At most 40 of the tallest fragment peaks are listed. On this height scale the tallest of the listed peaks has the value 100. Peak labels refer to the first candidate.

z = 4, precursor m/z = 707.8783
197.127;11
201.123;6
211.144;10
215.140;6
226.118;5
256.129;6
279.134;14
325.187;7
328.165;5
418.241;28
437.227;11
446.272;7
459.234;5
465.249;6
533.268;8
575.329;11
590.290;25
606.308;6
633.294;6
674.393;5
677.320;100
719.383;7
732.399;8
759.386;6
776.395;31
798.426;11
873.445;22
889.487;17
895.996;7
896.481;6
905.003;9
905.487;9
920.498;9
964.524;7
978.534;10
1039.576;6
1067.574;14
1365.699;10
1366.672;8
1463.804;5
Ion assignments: 677.32 is y7, 776.40 is b6, 418.24 is y4, 590.29 is y6, 873.45 is y9, 889.49 is b7, 1067.57 is b18-18^2+, 197.13 is internal PV, 437.23 is y9^2+, 575.33 is internal PLNLH, 978.53 is b16^2+, 1365.70 is y13, 211.14 is internal IP, 905.00 is b15^2+, 533.27 is y5, 732.40 is b12^2+, 325.19 is internal PLN, 896.00 is b15-18^2+, 719.38 is b5, 606.31 is b4, 896.48 is b15-17^2+, 759.39 is b6-17, 1463.80 is b12, 459.23 is b3
Possible peptides: {"WSK(+57.02)FLGIPLNLHPTFFPVSGDTAAR": "40%", "(+57.02)-WSKFLGIPLNLHPTFFPVSGDTAAR": "35%"}
Too few site-determining ions to place the modification firmly.
Neutral mass: 2827.484 Da

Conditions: Sample origin: Cupriavidus metallidurans CH34. The digesting enzyme was trypsin. The instrument in this experiment was Orbitrap Exploris 480; ions were fragmented by HCD.